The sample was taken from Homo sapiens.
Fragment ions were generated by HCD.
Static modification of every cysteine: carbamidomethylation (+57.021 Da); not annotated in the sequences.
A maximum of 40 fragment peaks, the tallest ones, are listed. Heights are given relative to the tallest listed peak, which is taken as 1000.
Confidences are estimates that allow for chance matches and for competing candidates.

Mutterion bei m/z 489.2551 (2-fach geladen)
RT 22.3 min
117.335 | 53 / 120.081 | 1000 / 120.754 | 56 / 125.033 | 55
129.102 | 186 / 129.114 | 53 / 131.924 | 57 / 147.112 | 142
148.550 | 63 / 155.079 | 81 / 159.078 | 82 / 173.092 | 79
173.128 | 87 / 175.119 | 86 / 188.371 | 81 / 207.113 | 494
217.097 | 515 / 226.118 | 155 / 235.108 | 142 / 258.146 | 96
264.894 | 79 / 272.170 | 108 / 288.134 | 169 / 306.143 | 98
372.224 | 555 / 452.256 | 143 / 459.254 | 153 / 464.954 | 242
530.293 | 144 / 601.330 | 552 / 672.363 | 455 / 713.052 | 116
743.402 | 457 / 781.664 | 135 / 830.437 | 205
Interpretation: FSAAAASPQK, probability 0.99
Mods: none
Elemental formula: C43H68N12O14
Precursor mass error: -2.2 ppm
Cleavages seen: 8 of 9
From protein: Akirin-2 (AKIRIN2, Q53H80)
Protein positions: 51-60
Organism: Homo sapiens
Precursor neutral mass: 976.496 Da
Order taken from the database: P8-Q9
Peak identities:
- y1 +K, 147.112
- y3 +PQ, 372.224
- y4 +S, 459.254
- y5 +A, 530.293
- y6 +A, 601.330
- y7 +A, 672.363
- y8 +A, 743.402
- y9 +S, 830.437
- b2 +FS, 235.108
- b3 +A, 306.143
- y1-H2O, 129.102
- y2-NH3, 258.146
- b2-H2O, 217.097
- b3-H2O, 288.134
- a2, 207.113
- internal SA, 159.078
- internal PQ, 226.118
- F immonium, 120.081